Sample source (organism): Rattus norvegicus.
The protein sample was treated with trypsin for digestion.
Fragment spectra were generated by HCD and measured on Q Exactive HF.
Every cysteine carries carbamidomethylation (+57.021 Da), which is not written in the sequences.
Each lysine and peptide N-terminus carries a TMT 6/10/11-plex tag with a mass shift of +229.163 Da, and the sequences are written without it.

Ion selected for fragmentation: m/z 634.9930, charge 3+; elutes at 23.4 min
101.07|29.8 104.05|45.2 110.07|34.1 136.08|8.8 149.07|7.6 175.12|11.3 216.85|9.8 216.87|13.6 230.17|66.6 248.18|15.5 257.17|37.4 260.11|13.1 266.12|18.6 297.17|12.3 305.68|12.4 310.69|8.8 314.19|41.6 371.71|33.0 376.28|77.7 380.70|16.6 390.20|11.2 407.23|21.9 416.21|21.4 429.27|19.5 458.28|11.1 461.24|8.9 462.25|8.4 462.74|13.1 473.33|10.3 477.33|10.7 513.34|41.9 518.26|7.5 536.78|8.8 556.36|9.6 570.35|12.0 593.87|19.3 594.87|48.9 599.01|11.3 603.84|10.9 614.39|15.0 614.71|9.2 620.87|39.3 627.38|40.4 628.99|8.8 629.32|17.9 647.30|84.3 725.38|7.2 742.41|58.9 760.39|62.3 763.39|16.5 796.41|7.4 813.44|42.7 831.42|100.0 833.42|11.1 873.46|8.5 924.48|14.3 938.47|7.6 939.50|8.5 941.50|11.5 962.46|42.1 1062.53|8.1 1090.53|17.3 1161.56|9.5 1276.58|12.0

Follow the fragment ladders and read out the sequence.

The precursor appears at m/z 634.9930 with charge 3+; its neutral mass is 1901.957 Da.

y series, reading in from the C-terminus, initial value water plus a proton (19.018):
y1 376.28: +357.26 = K(+229.16)
y2 513.34: +137.06 = H
y3 627.38: +114.04 = N
y4 742.41: +115.03 = a gap consistent with D
y5 813.44: +71.03 = A
y6 941.50: +128.06 = Q
From the end of the y ladder to the whole peptide (MH+): 961.46 = a stretch of undetermined residues

b ladder as read from the N-terminus, with a proton (1.007) as the base:
b1 390.20: +389.19 = C(+57.02) with the terminal +229.16
b2 461.24: +71.04 = A
b3 518.26: +57.02 = G
b4 647.30: +129.04 = E
b5 760.39: +113.09 = L/I
b6 831.42: +71.03 = A
b7 962.46: +131.04 = M
b8 1090.53: +128.07 = Q
b9 1161.56: +71.03 = A
b10 1276.58: +115.02 = a gap consistent with D
Gap between the last b ion and the whole peptide (MH+, less water): 608.37 = a stretch of undetermined residues

That gives CAGELAMQA<115.02>NHK; these steps do not settle the rest. L = Leu or Ile.

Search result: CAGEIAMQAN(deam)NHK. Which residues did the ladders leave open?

115.02 = N(deam) (calculated 115.027)
The peptide's calculated mass is 1901.949 Da.

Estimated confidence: fairly confident, 90%
Not ruled out: CAGEIAMQANN(deam)HK (doubtful, 5%)
Peak identities, assuming the first: y1 376.28 | y2 513.34 | y2^2 257.17 | y3 627.38 | y3^2 314.19 | y4 742.41 | y4^2 371.71 | y5 813.44 | y5^2 407.23 | y6 941.50 | y7^2 536.78 | b1 390.20 | b2 461.24 | b3 518.26 | b4 647.30 | b5 760.39 | b6 831.42 | b7 962.46 | b8 1090.53 | b9 1161.56 | b10 1276.58 | y3-NH3^2 305.68 | y4-NH3 725.38 | y5-NH3 796.41 | y6-NH3 924.48 | y6-NH3^2 462.74 | a8 1062.53 | precursor-H2O^3 628.99 | precursor-NH3^3 629.32 | internal-MQ 260.11 | Imm-Q 101.07 | Imm-M 104.05 | Imm-H 110.07 | tag ion 230.17